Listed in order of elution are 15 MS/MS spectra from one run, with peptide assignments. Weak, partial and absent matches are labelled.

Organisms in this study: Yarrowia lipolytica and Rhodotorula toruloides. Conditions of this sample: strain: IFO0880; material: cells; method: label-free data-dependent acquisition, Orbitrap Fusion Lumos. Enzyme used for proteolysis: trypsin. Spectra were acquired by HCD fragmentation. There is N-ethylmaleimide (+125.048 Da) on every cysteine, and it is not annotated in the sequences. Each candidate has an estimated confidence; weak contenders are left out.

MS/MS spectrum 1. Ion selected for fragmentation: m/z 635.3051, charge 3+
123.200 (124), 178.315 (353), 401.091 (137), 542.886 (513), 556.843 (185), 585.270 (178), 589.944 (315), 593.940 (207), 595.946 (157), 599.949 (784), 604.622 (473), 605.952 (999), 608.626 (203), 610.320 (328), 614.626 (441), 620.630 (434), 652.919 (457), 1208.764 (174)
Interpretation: not identified

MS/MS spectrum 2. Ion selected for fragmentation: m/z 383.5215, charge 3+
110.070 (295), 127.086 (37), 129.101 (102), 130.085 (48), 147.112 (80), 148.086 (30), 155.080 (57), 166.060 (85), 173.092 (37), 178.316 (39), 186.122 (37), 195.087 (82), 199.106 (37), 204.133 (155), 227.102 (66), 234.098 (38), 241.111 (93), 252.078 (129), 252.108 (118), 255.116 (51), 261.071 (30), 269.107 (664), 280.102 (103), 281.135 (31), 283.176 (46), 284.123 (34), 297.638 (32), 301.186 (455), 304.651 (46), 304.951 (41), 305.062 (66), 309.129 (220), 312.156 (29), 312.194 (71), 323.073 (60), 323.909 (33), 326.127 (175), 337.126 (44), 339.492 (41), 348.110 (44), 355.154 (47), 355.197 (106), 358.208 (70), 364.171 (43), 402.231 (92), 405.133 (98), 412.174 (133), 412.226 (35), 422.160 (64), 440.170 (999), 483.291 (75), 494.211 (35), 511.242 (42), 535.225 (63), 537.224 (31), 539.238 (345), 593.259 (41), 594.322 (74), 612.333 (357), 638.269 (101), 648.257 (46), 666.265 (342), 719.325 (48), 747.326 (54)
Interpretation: none found

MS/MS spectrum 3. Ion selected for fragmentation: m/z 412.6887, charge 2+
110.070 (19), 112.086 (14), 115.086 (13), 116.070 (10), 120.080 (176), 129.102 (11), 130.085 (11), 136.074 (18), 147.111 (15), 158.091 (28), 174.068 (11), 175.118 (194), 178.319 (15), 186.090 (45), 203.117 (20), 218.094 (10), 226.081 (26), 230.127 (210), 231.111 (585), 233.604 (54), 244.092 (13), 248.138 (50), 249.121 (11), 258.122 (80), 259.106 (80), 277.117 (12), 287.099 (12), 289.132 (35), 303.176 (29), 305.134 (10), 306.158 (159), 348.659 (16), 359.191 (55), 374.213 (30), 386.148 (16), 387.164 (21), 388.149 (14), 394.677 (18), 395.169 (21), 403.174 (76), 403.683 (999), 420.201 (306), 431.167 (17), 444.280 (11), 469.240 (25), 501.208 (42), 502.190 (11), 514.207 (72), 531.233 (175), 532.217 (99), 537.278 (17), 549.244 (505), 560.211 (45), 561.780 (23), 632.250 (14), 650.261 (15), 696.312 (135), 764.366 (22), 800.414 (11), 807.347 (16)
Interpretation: QFEGGMR (prob. 35%) or QFEGMGR (prob. 30%)
The peaks leave doubt about the order of one residue pair.
Annotated peaks (first sequence): 175.118: y1; 306.158: y2; 420.201: y4; 549.244: y5; 696.312: y6; 348.659: y6++; 650.261: b6; 158.091: y1-NH3; 289.132: y2-NH3; 403.174: y4-NH3; 531.233: y5-H2O; 532.217: y5-NH3; 258.122: b2-H2O; 259.106: b2-NH3; 387.164: b3-H2O; 388.149: b3-NH3; 501.208: b5-H2O; 502.190: b5-NH3; 632.250: b6-H2O; 248.138: a2; 403.683: parent-H2O++; 226.081: int. EGG-H2O; 244.092: int. EGG; 249.121: int. FE-CO; 277.117: int. FE; 112.086: imm R-NH3; 120.080: imm F

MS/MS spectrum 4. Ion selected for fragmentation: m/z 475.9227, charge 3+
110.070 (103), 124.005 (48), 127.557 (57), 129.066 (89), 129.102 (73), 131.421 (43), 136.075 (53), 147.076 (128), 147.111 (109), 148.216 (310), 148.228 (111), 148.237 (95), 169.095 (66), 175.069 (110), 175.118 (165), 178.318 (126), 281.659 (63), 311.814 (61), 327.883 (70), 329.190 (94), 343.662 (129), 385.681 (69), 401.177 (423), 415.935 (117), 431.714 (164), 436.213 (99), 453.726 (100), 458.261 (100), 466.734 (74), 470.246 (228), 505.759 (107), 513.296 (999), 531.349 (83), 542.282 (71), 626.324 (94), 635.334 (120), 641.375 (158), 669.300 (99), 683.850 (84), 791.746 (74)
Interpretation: REDERVPQIQR (prob. 85%)
Annotated peaks: 175.118: y1; 641.375: y5; 513.296: y8++; 635.334: y10++; 401.177: b3; 343.662: b5++; 505.759: b8++; 626.324: b10++; 669.300: b5-NH3; 470.246: parent-NH3+++

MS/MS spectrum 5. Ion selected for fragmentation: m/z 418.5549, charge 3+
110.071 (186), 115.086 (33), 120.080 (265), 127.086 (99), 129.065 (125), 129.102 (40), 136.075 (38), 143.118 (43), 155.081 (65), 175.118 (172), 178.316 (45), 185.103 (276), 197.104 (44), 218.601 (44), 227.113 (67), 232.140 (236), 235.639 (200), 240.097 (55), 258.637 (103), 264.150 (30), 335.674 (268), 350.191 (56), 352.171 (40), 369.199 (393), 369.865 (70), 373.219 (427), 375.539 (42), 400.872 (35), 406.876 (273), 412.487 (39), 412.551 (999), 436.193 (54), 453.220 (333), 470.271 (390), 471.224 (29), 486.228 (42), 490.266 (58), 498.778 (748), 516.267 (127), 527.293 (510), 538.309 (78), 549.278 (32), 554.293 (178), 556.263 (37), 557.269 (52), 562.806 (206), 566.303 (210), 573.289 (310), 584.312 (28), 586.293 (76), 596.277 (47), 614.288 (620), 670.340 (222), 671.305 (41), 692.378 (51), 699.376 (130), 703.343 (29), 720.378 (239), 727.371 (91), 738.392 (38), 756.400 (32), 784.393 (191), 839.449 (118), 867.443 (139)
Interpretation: EQGRLPGFHGR (prob. 99%)
Annotated peaks: 175.118: y1; 232.140: y2; 369.199: y3; 185.103: y3++; 516.267: y4; 258.637: y4++; 573.289: y5; 670.340: y6; 335.674: y6++; 470.271: y8++; 498.778: y9++; 562.806: y10++; 375.539: y10+++; 584.312: b5; 738.392: b7; 352.171: y3-NH3; 556.263: y5-NH3; 490.266: y9-NH3++; 554.293: y10-NH3++; 240.097: b2-H2O; 453.220: b4-H2O; 227.113: b4-H2O++; 566.303: b5-H2O; 720.378: b7-H2O; 867.443: b8-H2O; 412.551: parent-H2O+++; 127.086: int. PG-CO; 155.081: int. PG; 110.071: imm H; 120.080: imm F

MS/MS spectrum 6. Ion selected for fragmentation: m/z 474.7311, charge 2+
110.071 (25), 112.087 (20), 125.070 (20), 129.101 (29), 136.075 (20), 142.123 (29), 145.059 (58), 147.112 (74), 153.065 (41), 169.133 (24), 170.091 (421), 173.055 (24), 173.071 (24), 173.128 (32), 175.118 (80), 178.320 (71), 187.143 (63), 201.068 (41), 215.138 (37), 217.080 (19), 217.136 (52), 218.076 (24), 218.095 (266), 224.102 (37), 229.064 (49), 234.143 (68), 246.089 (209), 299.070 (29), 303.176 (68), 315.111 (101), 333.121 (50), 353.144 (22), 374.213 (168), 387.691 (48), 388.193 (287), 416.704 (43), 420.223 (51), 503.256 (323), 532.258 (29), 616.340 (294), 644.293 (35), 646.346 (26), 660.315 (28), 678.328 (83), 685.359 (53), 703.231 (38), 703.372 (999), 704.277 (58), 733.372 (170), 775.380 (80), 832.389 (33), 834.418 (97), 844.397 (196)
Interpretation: unidentified

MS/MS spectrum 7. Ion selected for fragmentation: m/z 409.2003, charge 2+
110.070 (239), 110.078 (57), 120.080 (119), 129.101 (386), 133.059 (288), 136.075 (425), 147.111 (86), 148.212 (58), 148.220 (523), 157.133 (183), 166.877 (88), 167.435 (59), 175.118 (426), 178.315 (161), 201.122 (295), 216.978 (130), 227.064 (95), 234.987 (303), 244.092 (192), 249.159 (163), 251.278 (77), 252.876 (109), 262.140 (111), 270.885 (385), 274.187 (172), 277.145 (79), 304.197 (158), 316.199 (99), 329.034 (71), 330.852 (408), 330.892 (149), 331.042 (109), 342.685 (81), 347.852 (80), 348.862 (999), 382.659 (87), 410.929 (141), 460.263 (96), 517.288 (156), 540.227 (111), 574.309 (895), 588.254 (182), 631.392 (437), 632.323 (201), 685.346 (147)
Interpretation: DQGGWVR (prob. 85%)
Annotated peaks: 175.118: y1; 274.187: y2; 460.263: y3; 517.288: y4; 574.309: y5; 244.092: b2; 685.346: y6-NH3; 227.064: b2-NH3

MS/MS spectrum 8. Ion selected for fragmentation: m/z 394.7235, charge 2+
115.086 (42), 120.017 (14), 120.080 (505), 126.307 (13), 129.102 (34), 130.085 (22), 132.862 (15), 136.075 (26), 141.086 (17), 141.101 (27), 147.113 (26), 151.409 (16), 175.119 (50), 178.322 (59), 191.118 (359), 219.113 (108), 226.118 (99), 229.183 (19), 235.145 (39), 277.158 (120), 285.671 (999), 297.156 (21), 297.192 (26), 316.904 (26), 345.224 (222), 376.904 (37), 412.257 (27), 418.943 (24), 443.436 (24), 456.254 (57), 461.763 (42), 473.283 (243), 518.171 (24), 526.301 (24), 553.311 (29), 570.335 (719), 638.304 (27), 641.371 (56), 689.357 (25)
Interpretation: FAPQGIR (prob. 90%)
Annotated peaks: 175.119: y1; 345.224: y3; 473.283: y4; 570.335: y5; 285.671: y5++; 641.371: y6; 219.113: b2; 456.254: y4-NH3; 553.311: y5-NH3; 277.158: y5-NH3++; 191.118: a2; 226.118: int. PQ; 297.156: int. APQ; 120.080: imm F

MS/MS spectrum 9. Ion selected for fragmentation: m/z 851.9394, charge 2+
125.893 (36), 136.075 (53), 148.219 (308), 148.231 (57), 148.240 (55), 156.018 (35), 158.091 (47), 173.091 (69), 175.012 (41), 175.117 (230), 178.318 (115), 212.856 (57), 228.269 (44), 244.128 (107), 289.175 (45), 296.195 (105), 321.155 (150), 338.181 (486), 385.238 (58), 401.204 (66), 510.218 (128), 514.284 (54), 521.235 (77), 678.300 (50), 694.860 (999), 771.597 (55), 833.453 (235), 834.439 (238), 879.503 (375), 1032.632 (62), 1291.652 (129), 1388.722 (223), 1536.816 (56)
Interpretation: TAAAPPAEDPAPAAVPTR (prob. 90%)
Annotated peaks: 175.117: y1; 879.503: y9; 1291.652: y13; 1388.722: y14; 694.860: y14++; 173.091: b2; 244.128: b3; 158.091: y1-NH3; 510.218: int. PPAED

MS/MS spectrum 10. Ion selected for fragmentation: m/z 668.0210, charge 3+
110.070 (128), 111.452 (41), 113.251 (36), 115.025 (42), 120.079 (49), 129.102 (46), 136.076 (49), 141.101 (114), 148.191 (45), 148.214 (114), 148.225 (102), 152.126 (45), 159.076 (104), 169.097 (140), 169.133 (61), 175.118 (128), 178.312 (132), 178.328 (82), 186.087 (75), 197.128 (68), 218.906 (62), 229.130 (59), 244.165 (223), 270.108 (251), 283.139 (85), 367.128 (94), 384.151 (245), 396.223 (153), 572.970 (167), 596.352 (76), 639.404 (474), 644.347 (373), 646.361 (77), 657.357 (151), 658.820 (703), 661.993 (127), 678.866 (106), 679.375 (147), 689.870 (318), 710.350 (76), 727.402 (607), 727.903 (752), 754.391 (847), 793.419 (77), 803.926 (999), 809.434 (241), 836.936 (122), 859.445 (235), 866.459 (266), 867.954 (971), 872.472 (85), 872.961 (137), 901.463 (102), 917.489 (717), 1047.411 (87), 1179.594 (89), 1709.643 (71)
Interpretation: APVQVESTRPGPMSPPPVR (prob. 90%)
Annotated peaks: 175.118: y1; 689.870: y13++; 754.391: y14++; 803.926: y15++; 867.954: y16++; 917.489: y17++; 644.347: y18+++; 169.097: b2; 396.223: b4; 859.445: y16-NH3++; 710.350: b14-H2O++; 141.101: a2

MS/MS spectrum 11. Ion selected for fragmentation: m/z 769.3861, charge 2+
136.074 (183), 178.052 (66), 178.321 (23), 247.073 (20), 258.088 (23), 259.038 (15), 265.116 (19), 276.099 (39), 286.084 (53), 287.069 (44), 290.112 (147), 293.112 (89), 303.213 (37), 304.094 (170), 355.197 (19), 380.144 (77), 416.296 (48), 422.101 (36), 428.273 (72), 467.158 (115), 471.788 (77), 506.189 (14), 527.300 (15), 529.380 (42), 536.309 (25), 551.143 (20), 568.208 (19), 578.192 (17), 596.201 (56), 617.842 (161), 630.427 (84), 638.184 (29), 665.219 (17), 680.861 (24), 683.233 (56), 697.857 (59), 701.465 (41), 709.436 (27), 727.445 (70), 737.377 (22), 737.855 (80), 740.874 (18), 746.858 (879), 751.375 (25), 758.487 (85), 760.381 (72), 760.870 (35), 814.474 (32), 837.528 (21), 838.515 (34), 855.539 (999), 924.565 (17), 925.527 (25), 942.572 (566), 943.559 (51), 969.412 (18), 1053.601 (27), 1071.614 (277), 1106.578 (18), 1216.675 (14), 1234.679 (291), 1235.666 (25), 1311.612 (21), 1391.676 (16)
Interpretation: unidentified

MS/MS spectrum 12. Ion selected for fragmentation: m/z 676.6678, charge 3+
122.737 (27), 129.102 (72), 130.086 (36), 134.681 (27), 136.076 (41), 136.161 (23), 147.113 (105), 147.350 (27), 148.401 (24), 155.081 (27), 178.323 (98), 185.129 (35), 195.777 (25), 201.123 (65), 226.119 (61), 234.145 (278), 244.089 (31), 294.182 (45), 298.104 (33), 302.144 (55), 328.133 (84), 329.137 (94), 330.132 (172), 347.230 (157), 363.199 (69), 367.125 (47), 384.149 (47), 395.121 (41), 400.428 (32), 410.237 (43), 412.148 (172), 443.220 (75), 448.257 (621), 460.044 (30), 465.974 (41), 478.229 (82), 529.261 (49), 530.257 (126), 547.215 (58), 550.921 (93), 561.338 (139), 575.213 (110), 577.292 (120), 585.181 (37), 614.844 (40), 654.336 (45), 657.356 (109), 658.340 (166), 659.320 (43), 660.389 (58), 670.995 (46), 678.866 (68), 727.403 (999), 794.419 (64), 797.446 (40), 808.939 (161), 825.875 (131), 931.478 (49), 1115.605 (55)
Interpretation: no reliable match

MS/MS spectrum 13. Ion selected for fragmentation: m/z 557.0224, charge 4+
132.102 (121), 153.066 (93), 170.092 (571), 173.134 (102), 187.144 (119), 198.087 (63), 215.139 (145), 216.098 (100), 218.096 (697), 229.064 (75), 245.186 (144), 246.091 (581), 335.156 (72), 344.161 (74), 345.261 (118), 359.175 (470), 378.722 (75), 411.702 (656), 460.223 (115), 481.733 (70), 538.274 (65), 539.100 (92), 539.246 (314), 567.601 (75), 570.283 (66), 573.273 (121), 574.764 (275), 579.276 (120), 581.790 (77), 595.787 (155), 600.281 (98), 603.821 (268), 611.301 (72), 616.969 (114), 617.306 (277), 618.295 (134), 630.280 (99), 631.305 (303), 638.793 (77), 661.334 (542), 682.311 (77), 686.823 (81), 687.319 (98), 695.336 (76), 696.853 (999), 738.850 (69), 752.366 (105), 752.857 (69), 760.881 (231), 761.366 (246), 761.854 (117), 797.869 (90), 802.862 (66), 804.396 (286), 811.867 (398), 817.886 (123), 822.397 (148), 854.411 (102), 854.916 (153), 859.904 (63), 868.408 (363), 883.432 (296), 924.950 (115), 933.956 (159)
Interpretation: unidentified

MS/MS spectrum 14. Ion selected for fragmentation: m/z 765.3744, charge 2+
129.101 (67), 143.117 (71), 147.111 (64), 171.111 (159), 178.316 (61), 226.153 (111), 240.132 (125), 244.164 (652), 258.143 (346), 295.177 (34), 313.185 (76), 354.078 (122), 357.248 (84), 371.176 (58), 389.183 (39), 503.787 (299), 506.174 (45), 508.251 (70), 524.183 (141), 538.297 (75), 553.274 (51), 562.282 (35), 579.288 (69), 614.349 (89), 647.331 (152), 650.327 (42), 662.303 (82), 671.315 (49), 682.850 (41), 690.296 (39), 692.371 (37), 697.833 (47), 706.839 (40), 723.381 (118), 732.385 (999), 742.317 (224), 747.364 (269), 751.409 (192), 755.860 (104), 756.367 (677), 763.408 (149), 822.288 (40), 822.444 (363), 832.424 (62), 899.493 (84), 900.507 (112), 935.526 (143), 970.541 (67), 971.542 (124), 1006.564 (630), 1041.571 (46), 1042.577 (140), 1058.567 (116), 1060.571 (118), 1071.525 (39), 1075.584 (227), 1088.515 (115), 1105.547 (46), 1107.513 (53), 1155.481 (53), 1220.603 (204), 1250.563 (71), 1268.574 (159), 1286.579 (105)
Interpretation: no confident match

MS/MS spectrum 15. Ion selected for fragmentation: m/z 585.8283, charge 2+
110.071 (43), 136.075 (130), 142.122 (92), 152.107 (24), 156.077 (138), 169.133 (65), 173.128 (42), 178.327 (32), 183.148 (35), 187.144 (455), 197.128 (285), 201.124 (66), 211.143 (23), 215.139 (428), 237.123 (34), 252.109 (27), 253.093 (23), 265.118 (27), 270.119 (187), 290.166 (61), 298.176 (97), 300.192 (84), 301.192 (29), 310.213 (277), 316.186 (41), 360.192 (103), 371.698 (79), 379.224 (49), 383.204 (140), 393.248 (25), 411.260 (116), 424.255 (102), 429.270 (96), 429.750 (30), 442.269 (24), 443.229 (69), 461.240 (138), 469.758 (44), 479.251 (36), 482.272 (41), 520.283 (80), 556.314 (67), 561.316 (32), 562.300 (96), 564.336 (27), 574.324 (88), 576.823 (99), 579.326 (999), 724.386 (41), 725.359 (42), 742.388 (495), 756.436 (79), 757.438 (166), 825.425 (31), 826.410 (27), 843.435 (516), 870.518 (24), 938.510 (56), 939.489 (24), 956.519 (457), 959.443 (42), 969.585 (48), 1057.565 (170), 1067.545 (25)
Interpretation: no confident match